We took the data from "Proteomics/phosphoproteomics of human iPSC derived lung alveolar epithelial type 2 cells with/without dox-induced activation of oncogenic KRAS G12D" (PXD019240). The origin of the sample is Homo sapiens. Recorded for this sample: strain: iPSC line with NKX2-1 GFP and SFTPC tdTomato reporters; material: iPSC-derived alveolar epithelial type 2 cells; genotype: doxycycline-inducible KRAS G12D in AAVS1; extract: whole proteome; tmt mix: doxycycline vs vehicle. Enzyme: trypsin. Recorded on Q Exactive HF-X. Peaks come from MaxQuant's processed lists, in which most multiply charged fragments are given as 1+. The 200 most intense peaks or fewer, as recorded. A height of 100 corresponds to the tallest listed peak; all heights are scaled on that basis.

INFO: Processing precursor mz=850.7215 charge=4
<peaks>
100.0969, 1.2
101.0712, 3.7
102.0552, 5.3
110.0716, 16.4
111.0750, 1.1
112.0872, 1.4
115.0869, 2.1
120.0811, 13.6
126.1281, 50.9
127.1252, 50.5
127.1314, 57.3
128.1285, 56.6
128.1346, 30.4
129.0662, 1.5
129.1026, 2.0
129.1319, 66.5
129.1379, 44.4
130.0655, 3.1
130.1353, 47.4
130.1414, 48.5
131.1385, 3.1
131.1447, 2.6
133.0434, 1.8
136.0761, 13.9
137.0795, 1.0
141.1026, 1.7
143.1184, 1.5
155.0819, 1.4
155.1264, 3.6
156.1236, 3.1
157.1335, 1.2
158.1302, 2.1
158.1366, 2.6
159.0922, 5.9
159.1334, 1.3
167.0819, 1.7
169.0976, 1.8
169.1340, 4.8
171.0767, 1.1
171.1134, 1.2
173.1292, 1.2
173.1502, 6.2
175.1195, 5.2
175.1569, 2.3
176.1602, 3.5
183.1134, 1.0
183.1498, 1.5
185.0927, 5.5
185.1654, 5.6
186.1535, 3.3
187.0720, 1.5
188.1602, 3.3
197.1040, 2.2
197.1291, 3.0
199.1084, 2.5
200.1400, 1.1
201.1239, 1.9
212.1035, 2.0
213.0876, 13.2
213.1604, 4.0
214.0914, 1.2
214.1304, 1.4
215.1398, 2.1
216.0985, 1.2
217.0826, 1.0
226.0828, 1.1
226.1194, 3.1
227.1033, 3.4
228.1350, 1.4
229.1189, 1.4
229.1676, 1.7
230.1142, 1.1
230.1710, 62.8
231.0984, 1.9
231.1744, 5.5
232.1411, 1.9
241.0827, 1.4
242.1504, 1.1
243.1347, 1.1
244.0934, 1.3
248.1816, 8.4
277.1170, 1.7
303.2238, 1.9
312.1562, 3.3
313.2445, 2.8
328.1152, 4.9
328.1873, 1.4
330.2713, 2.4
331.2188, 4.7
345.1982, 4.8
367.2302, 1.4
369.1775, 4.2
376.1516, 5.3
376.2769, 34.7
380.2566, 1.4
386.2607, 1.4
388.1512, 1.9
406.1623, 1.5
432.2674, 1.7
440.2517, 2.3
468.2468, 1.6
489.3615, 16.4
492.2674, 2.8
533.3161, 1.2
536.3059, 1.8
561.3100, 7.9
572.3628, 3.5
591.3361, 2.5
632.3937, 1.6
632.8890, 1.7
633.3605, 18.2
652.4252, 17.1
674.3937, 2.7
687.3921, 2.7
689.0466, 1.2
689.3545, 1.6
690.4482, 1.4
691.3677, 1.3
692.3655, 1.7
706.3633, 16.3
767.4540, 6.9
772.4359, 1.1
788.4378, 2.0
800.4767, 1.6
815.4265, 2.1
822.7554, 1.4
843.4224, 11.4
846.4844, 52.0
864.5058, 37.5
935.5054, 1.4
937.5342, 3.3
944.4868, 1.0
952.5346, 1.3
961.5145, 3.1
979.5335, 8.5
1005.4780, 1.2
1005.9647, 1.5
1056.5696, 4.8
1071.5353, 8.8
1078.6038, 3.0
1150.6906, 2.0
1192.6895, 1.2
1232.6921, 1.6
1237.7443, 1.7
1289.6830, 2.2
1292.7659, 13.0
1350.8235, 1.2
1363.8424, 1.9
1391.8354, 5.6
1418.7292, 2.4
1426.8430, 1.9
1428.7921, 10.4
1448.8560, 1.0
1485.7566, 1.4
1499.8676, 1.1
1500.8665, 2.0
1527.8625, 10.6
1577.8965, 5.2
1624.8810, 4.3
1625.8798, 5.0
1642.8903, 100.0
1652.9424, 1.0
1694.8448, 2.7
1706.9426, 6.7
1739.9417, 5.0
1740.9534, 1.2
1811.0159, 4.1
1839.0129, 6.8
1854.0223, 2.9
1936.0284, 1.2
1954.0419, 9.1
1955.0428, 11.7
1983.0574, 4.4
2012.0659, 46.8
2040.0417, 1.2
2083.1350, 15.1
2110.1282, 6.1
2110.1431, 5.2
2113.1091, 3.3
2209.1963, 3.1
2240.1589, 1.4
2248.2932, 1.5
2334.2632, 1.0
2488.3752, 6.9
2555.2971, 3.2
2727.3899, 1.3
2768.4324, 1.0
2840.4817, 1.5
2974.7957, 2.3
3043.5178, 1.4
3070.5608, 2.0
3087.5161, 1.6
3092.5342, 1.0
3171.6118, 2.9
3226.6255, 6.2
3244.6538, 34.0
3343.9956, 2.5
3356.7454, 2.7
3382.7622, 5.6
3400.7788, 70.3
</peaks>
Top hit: (tmt)-DFVDHLDK(tmt)VDPVDGVVLVDPDYLK(tmt) [very high, 99%]
PTMs: a TMT 6/10/11-plex tag on the N-terminus, a TMT 6/10/11-plex tag on K8 and a TMT 6/10/11-plex tag on K24; Molecular formula: C148[13C]12H250N31[15N]3O46; Calculated mass: 3398.8582 Da; Precursor mass error: -0.4 ppm; Matched intensity: 65%; Cleavages seen: 21 of 23; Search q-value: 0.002; Source protein: Beta-arrestin-2 (ARRB2, P32121); Residues: 27-50
Interpreted peaks: 1642.8903 = b10, 129.1319 = reporter ion, 230.1710 = intact tag, 127.1314 = reporter ion, 128.1285 = reporter ion, 126.1281 = reporter ion, 127.1252 = reporter ion, 130.1414 = reporter ion, 130.1353 = reporter ion, 129.1379 = reporter ion, 864.5058 = y5, 376.2769 = y1, 128.1346 = reporter ion, 652.4252 = y3, 110.0716 = imm. H, 489.3615 = y2, 706.3633 = b4, 136.0761 = imm. Y, 120.0811 = imm. F, 213.0876 = int(DP), 1955.0428 = b13+i, 843.4224 = b5, 1527.8625 = b9, 1428.7921 = b8, 1954.0419 = b13, 1071.5353 = b7, 979.5335 = y6, 767.4540 = y4, 1839.0129 = b12, 2110.1282 = b15, 185.1654 = int(VL-28), 185.0927 = int(DP-28), 231.1744 = intact tag+i, 376.1516 = int(PDY), 1625.8798 = b10-18+i, 1739.9417 = b11, 328.1152 = int(DPD), 345.1982 = b1, 169.1340 = int(PV-28), 1624.8810 = b10-18, 369.1775 = int(PVDG), 1811.0159 = a12, 213.1604 = int(VL), 572.3628 = int(DK(tmt)V), 312.1562 = int(VDP), 961.5145 = y6-18, 131.1385 = reporter ion, 2209.1963 = b16, 197.1291 = int(PV), 1078.6038 = y7, 492.2674 = b2, 687.3921 = int(DK(tmt)VD), 131.1447 = reporter ion, 591.3361 = b3, 815.4265 = a5, 1500.8665 = a9+i, 201.1239 = int(LD-28), 468.2468 = int(PVDGV), 328.1873 = int(LVD), 229.1189 = int(LD), 214.0914 = int(DP)+i, 1740.9534 = b11+i, 1936.0284 = b13-18, 1499.8676 = a9, 111.0750 = imm. H+i, 772.4359 = y12-18^2, 137.0795 = imm. Y+i